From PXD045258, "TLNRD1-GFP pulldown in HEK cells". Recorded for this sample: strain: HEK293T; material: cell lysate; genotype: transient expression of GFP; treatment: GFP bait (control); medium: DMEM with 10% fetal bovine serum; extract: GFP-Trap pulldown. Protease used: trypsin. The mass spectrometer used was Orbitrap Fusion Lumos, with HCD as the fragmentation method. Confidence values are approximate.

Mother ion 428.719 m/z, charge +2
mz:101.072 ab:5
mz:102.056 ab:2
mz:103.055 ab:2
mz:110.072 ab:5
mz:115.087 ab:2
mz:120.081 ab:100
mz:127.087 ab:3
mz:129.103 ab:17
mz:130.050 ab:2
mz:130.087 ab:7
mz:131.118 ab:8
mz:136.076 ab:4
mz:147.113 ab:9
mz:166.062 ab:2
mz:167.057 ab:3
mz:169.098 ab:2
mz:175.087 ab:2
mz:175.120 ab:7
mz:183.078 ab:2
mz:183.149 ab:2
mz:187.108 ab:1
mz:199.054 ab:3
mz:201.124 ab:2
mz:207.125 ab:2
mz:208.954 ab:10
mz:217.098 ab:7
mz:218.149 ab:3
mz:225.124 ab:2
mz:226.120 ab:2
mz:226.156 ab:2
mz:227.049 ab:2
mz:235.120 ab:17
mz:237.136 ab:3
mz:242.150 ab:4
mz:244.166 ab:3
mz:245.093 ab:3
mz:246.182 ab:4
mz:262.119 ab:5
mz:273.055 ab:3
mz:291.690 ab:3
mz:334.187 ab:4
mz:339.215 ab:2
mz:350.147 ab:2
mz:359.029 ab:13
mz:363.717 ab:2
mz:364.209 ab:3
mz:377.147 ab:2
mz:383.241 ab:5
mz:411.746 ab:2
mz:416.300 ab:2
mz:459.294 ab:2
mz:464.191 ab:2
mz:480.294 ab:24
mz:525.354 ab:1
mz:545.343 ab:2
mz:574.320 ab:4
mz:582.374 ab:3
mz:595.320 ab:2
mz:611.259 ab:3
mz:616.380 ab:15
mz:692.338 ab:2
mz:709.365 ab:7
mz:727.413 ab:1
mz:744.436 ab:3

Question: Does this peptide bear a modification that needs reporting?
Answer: Nope.

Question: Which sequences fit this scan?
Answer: FNDPHVK
Certainty: firm, 99%

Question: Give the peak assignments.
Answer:
m/z 120.081: imm. F
m/z 480.294: y4
m/z 129.103: y1-18
m/z 235.120: internal PH
m/z 147.113: y1
m/z 130.087: y1-17
m/z 709.365: y6
m/z 110.072: imm. H
m/z 262.119: b2
m/z 383.241: y3
m/z 334.187: internal PHV
m/z 246.182: y2
m/z 237.136: internal HV
m/z 611.259: b5
m/z 245.093: b2-17
m/z 207.125: internal PH-28
m/z 692.338: y6-17
m/z 595.320: y5
m/z 350.147: internal DPH
m/z 464.191: internal NDPH
m/z 377.147: b3

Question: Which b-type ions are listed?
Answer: b2, b3 and b5.

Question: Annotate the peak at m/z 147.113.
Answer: The peak at m/z 147.113 comes from y1, that is, the last residue (K), charge 1+.

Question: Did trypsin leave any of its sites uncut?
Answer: The peptide contains none.

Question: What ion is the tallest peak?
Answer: m/z 120.081, ion imm. F, the immonium ion of phenylalanine.